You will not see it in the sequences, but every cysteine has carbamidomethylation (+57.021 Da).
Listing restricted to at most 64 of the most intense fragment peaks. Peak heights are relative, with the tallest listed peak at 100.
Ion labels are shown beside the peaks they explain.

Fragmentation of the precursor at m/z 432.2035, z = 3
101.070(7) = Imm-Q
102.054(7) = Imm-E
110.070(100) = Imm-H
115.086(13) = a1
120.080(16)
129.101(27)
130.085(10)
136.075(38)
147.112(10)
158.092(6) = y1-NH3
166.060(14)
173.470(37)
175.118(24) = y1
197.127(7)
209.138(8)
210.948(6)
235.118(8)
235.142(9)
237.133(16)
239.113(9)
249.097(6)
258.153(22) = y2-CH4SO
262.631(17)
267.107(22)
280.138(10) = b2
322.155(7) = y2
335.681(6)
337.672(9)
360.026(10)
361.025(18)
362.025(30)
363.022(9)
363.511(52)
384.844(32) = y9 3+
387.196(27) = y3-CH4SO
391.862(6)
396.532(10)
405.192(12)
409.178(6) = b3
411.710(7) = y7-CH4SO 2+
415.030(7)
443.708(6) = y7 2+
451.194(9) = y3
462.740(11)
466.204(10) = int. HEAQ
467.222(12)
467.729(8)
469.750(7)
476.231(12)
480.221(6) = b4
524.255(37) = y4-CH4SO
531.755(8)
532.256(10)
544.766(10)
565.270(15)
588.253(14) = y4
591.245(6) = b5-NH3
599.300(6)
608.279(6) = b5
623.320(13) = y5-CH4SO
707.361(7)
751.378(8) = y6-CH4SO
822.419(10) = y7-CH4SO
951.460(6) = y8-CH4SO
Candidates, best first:
- (+43.01)-VHEAQVHEM(+15.99)R (leaning)
Observed mass: 1293.589 Da

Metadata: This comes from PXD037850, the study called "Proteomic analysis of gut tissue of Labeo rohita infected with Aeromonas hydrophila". The material is from Labeo rohita. Experimental condition: material: intestine tissue; treatment: vehicle (PBS injection); time: 48 hours post infection. The peptides come from proteins digested with trypsin. Peptides were fragmented with HCD and the spectra were recorded on Orbitrap Fusion.